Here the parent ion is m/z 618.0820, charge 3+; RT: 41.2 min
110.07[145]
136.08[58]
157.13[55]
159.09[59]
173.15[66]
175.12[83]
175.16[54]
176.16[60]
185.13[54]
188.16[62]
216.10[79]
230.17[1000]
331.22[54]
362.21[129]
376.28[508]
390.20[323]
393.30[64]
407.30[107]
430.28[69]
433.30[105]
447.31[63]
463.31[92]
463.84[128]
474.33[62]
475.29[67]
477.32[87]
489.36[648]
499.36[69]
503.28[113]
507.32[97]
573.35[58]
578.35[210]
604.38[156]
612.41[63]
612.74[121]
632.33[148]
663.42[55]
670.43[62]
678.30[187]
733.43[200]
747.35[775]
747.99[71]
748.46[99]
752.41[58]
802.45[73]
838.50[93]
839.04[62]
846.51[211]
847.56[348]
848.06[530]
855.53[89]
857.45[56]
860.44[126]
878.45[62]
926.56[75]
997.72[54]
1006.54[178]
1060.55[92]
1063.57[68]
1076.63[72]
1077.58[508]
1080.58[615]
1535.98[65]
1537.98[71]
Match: [TMT6plex]-IK[TMT6plex]IIAPPERK[TMT6plex] (confidence 0.90)
Modified residues: a TMT 6/10/11-plex tag on the N-terminus, a TMT 6/10/11-plex tag on K2 and a TMT 6/10/11-plex tag on K10
Error: -2.0 ppm
Bonds covered: 5 of 9
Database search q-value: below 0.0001
Precursor neutral mass: 1851.224 Da
Assignments: cleaved tag (230.17) | y3++ (331.22) | y1 (376.28) | b3++ (407.30) | b4++ (463.84) | b5++ (499.36) | p-NH3+++ (612.41) | p-NH3+++ isotope (612.74) | y5-NH3 (838.50) | y5 (855.53) | y6 (926.56) | b5 (997.72)

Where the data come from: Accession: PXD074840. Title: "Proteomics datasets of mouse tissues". Sampled organism(s): Mus musculus. Sample conditions: strain: C57BL/6N; sex: male and female mixed in TMT set. The proteins underwent trypsin digestion. The measurements used Orbitrap Exploris 240 as the mass spectrometer and HCD for fragmentation.